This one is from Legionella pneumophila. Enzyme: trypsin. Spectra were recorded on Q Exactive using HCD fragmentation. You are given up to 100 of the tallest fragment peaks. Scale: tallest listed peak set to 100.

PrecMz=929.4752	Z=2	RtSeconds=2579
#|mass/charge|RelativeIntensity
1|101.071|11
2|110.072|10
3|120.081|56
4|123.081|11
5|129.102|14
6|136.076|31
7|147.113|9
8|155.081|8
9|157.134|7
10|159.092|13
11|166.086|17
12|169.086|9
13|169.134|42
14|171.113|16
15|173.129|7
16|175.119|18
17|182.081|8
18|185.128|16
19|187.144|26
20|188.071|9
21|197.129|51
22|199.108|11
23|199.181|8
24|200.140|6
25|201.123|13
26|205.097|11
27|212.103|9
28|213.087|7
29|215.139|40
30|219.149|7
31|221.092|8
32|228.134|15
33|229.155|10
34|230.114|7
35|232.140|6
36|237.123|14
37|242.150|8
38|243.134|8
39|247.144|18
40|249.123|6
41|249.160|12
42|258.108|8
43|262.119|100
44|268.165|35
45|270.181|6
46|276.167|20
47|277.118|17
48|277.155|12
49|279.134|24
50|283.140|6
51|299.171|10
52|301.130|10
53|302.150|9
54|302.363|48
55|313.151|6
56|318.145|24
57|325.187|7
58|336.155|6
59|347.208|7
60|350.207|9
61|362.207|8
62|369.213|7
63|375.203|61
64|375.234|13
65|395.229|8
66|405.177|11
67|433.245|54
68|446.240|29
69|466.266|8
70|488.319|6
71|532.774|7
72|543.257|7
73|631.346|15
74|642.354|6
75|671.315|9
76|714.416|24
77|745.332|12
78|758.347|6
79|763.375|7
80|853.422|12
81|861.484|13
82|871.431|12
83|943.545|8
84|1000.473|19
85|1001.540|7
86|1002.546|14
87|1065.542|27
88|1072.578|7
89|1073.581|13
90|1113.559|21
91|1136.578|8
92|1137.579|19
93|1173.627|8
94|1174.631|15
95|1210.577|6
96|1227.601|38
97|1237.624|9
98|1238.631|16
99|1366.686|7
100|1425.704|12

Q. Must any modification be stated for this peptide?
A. The answer is no.

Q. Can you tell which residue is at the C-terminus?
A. F, phenylalanine.

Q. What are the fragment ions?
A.
mz,ion
166.09,y1
237.12,y2
433.25,y4
631.35,y6
301.13,b2
543.26,b4
671.32,b5
758.35,b6
871.43,b7
1000.47,b8
1113.56,b9
1227.60,b10
1425.70,b12
853.42,b7-H2O
1210.58,b10-NH3
268.17,PVA internal
313.15,NPT internal
325.19,LNP internal
369.21,TPVA internal
395.23,PTPV internal
466.27,PTPVA internal
101.07,Q immonium
110.07,H immonium
120.08,F immonium
136.08,Y immonium

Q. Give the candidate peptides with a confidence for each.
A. HYLEQSIELNPTPVAF
ID confidence: high